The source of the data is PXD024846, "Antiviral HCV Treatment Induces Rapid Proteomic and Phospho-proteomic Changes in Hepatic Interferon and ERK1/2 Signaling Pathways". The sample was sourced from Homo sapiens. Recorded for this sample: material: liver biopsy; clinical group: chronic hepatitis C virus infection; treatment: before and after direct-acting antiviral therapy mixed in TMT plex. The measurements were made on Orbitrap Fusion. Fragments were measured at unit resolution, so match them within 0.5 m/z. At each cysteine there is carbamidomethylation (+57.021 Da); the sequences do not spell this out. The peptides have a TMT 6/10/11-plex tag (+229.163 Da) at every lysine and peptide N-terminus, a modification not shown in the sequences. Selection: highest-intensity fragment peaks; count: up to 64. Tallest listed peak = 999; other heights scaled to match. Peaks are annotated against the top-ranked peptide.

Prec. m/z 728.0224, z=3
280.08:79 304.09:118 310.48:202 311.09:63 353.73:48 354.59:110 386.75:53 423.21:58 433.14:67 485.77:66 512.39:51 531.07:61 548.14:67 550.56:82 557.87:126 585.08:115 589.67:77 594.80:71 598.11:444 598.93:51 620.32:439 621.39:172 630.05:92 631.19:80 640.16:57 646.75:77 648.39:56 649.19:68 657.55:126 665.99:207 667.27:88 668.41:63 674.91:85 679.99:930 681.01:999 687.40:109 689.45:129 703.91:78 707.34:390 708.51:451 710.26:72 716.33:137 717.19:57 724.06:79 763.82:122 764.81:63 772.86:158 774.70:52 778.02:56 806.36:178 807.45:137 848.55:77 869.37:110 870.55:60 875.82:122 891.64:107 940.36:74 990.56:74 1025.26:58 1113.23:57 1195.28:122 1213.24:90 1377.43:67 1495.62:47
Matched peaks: 620.32 = y3, 707.34 = y4, 354.59 = y4++, 806.36 = y5, 648.39 = b4, 1213.24 = b9, 598.11 = b9-H2O++, 679.99 = b10-H2O++, 772.86 = b12-H2O++, 689.45 = b11-H3PO4++ or y4-H2O, 621.39 = y3 M+1
Proposed sequence: M[+15.9949]GDVT[+79.9663]PEGTYVSPFK
Confidence: moderate, 75%
Alternatives: M[+15.9949]GDVTPEGT[+79.9663]YVSPFK [very weak, 10%]
The doubt is over which residue is modified.